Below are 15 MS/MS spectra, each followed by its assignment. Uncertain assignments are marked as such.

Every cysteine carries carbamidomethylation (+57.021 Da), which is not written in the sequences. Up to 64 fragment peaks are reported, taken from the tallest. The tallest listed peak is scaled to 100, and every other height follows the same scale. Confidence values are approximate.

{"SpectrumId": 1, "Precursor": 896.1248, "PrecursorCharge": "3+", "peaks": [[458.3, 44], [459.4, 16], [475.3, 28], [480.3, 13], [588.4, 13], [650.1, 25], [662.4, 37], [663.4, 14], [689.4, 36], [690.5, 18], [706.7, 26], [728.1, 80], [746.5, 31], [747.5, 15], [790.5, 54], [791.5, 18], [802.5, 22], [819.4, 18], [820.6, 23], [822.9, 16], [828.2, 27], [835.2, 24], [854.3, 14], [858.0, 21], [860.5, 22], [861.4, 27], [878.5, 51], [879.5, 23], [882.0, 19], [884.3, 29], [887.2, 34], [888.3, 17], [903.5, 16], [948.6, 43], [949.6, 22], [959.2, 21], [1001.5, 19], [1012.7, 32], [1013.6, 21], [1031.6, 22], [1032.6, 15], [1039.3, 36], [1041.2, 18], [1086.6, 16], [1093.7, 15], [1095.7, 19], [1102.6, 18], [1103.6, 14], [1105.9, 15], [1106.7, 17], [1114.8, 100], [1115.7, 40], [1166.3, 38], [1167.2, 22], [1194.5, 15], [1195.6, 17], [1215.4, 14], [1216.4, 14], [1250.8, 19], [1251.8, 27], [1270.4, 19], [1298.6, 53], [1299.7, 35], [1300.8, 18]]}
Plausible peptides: unidentified

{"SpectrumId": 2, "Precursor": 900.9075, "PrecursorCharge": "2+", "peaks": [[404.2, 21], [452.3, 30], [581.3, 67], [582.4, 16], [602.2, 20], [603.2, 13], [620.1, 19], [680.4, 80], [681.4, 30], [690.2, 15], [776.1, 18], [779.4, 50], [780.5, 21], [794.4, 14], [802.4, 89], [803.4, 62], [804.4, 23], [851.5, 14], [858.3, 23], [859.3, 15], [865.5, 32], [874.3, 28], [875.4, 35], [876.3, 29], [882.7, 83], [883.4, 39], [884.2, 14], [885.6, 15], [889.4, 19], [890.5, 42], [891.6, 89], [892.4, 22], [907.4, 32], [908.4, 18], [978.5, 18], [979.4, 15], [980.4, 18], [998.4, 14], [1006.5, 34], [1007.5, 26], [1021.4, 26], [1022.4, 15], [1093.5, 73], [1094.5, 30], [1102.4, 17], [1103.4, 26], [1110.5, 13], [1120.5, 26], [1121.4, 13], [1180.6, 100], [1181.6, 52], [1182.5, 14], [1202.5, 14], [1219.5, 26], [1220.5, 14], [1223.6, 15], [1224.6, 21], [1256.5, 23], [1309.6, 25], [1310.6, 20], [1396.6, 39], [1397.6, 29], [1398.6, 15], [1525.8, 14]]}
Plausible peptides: no confident match

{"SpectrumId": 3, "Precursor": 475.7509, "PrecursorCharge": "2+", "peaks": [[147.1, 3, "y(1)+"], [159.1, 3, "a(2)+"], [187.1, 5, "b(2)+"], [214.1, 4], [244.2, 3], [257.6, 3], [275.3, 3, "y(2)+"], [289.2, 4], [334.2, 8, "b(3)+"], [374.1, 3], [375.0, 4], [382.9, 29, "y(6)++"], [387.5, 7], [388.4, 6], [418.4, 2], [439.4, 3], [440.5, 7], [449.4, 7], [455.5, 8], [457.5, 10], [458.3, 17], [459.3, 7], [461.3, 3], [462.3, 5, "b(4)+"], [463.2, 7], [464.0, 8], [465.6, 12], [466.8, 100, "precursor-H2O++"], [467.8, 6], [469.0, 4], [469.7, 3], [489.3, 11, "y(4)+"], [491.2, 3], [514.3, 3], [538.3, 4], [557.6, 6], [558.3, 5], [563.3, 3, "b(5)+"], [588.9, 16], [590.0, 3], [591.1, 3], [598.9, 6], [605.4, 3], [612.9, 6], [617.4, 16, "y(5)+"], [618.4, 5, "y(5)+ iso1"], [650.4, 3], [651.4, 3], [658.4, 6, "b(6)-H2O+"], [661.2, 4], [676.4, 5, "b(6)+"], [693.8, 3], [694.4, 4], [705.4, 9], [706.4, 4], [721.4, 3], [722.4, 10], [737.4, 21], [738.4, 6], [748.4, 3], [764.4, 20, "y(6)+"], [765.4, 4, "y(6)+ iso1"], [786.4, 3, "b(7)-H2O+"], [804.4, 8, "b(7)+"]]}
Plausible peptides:
- DAFQTLQK: 98%

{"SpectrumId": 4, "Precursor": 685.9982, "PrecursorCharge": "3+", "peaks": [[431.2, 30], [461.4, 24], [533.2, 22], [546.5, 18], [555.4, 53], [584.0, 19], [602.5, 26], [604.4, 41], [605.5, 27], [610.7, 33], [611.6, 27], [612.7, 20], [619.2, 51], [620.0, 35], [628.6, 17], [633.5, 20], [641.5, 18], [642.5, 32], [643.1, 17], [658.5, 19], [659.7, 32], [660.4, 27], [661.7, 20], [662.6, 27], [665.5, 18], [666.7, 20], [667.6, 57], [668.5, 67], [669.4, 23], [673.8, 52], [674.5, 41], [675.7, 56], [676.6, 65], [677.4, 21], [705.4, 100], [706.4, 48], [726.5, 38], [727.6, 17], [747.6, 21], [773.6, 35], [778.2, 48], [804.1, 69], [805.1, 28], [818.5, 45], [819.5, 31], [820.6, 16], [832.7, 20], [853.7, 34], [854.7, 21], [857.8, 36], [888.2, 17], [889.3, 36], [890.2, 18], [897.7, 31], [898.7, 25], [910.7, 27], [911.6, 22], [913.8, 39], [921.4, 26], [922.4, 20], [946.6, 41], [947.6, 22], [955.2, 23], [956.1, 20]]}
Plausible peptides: unassigned

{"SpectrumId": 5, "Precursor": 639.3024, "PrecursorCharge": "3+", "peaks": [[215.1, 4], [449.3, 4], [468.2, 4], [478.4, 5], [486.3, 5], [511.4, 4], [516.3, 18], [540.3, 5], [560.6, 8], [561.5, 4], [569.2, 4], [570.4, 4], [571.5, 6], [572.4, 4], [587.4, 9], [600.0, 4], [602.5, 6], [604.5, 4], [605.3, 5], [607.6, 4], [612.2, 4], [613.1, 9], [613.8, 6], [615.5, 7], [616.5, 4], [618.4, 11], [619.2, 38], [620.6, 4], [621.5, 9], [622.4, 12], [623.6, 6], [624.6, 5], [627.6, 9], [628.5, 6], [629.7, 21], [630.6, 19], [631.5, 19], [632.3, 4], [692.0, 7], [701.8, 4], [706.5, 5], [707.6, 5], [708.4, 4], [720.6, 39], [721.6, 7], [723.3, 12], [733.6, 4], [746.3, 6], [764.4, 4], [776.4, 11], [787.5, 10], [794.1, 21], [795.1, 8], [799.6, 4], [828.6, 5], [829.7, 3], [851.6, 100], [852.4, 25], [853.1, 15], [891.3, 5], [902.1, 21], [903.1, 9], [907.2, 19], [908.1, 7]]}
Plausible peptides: unidentified

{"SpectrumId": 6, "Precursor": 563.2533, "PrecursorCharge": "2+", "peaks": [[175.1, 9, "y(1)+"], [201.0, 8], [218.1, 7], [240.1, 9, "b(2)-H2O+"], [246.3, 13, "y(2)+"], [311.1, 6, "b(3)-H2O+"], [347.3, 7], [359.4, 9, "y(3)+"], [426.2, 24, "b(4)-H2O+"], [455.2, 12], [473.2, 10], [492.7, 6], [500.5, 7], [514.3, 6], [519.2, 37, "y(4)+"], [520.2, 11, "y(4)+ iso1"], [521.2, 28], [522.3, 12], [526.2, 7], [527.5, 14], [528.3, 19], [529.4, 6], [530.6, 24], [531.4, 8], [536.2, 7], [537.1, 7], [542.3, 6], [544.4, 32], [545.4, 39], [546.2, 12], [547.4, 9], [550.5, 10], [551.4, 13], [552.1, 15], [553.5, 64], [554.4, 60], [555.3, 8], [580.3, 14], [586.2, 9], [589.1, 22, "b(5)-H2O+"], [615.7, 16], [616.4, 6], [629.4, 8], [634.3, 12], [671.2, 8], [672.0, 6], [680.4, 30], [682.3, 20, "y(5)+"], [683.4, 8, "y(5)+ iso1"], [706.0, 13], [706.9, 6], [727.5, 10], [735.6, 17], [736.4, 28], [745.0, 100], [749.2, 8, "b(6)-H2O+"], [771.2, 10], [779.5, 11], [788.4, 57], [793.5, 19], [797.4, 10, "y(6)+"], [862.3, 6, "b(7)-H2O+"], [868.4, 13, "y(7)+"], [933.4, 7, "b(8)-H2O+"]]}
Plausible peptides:
- EQADYCIAR: 99%

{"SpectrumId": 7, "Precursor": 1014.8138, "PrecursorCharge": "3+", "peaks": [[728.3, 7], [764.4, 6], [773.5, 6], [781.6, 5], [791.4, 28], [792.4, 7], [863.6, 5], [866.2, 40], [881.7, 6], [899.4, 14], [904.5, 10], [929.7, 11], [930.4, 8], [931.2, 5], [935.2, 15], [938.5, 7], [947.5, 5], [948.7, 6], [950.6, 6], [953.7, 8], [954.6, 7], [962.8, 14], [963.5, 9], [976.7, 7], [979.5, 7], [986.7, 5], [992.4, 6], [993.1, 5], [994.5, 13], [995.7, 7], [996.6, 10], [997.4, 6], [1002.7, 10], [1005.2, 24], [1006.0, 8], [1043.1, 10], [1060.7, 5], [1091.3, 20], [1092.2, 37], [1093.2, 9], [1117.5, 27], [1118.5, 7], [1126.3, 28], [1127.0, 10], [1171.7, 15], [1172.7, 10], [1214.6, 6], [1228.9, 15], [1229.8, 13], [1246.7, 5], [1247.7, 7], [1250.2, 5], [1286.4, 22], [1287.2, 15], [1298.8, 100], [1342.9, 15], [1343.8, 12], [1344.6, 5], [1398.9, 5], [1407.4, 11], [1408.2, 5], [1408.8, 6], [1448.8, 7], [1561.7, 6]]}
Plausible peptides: no reliable match

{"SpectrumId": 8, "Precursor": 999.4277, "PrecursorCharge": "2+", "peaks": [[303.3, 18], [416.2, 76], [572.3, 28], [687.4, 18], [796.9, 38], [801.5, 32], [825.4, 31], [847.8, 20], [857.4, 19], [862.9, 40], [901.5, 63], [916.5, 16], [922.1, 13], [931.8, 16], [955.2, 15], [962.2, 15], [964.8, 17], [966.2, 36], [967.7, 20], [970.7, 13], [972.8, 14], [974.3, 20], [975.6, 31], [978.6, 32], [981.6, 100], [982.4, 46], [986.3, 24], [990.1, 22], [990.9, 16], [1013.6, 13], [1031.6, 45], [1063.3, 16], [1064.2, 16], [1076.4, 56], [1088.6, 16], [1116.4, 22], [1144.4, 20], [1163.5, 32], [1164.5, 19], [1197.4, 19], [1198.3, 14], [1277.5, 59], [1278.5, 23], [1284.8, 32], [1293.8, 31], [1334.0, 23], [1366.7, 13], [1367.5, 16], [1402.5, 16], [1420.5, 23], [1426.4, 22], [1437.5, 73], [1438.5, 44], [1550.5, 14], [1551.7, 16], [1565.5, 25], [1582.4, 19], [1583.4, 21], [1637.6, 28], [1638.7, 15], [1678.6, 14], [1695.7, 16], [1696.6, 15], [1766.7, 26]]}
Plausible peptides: not identified

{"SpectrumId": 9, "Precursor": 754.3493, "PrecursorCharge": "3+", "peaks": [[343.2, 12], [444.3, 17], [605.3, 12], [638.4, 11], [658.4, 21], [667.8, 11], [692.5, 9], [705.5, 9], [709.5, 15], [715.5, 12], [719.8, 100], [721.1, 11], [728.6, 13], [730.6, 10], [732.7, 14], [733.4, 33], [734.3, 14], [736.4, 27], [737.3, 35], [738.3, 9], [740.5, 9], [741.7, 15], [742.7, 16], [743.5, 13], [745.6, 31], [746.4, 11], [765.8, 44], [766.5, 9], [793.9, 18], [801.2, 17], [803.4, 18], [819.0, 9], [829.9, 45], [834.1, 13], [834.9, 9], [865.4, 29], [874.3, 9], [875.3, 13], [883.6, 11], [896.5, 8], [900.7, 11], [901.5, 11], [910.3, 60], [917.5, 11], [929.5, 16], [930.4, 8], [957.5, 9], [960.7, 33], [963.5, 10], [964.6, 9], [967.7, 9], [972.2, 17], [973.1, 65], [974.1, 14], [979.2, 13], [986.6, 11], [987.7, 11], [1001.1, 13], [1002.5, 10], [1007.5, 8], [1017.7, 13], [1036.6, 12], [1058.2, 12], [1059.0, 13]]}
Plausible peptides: unassigned

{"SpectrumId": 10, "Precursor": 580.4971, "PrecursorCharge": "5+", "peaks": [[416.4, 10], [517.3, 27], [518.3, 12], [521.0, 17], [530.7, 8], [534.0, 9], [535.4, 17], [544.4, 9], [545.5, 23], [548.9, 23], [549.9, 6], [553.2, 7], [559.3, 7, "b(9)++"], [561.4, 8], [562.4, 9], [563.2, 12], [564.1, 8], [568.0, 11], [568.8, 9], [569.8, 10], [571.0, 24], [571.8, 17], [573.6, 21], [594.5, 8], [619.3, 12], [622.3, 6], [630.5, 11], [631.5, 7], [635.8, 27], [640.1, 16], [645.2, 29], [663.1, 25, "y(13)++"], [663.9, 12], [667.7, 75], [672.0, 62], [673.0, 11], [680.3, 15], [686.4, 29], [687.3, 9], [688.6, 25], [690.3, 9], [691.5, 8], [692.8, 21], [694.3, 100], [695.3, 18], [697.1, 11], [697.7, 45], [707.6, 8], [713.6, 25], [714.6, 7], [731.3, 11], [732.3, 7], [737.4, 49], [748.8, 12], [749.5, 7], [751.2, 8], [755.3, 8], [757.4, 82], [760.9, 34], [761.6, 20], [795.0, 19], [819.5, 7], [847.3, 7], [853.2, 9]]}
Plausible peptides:
- LFRQCNANLELTNYAGITALM(ox)AAQAK: 30%
- ITQFEAEFLDHVKGHQQEMLTQIR: 25%
- something else: 45%
Another sequence also explains some of the peaks.

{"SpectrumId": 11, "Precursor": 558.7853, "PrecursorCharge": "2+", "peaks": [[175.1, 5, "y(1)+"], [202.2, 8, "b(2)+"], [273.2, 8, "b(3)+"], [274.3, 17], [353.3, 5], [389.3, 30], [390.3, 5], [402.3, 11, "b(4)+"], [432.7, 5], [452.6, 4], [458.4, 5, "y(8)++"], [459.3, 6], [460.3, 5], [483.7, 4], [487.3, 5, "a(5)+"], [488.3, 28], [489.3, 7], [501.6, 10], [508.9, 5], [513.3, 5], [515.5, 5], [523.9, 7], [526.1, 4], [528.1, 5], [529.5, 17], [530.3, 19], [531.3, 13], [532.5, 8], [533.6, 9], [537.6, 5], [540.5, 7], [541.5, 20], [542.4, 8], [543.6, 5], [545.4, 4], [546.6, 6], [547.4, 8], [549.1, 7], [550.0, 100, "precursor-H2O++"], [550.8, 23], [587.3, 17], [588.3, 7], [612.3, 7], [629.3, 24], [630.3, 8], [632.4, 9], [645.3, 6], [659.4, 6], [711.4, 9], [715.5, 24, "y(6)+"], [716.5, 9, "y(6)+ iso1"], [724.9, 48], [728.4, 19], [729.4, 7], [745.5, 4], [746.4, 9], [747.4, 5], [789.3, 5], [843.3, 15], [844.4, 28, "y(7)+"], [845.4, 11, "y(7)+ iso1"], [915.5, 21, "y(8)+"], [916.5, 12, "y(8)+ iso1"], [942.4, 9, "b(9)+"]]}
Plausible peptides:
- SNAEILENAR: 70%
- something else: 30%

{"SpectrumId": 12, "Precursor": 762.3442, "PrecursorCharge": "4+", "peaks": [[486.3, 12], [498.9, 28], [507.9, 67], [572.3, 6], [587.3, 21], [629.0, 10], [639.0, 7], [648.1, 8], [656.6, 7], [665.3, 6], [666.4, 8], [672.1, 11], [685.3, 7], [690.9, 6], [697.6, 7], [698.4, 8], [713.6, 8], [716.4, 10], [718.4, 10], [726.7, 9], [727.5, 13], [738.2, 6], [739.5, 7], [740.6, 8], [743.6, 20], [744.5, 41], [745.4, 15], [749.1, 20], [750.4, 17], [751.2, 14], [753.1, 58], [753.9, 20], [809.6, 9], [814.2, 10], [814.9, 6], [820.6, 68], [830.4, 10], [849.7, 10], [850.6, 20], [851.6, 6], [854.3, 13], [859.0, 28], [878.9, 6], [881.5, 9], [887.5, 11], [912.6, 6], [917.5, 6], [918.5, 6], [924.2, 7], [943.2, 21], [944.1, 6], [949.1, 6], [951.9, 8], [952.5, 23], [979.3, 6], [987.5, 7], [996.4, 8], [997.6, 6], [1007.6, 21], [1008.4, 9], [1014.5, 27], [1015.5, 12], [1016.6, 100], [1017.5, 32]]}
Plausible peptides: no peptide assigned

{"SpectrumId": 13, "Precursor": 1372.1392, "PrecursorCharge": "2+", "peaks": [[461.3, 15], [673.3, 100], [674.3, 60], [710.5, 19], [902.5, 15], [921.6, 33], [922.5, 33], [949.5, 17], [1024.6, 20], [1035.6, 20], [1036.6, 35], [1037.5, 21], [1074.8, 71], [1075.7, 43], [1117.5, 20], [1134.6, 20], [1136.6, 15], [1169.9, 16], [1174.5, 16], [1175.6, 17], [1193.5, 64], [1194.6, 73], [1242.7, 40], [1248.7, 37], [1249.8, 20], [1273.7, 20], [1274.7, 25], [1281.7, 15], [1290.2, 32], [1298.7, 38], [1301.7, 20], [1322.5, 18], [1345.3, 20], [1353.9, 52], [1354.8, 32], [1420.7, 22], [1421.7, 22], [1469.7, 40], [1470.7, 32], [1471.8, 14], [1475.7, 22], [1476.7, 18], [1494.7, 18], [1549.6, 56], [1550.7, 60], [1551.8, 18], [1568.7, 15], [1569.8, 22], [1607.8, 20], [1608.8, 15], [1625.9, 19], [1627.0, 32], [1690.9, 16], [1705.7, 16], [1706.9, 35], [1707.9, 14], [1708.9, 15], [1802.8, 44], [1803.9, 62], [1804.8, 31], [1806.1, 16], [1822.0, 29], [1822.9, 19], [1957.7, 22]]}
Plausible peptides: no reliable match

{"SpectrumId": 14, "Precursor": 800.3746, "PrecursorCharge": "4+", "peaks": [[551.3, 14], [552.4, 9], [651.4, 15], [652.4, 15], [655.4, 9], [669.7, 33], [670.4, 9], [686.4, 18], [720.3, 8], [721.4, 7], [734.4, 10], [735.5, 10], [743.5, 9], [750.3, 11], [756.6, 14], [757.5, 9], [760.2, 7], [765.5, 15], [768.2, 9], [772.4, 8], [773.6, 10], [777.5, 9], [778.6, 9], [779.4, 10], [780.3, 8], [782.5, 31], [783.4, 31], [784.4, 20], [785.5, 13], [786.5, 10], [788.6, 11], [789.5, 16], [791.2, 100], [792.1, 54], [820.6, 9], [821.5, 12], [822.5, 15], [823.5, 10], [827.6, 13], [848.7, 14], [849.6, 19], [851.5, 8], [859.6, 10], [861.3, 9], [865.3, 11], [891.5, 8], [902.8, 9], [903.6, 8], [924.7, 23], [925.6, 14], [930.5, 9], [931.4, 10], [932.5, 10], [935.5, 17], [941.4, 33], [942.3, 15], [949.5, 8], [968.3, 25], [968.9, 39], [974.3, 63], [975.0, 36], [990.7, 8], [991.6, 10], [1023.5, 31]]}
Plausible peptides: unassigned

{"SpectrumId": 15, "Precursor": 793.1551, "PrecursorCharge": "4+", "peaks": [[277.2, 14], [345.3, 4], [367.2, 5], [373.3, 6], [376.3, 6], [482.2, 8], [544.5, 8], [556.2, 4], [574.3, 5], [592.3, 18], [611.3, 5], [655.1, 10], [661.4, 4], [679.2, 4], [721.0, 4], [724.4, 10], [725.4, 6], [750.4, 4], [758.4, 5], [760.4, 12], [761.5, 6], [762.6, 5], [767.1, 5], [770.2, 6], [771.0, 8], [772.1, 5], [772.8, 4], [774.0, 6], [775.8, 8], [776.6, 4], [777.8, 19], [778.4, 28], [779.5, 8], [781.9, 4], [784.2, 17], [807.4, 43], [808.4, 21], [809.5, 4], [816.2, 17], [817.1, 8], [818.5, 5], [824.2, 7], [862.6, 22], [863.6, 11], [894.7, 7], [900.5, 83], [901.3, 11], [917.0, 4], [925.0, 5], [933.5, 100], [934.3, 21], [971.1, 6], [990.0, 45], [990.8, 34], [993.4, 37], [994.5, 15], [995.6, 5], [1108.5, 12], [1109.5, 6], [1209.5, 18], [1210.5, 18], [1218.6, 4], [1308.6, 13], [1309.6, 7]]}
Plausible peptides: no reliable match

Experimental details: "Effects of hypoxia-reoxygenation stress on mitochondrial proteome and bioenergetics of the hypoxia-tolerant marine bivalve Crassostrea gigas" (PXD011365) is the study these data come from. The sample analysed here came from Magallana gigas. For digestion, trypsin was used. Fragment tolerance: 0.5 m/z.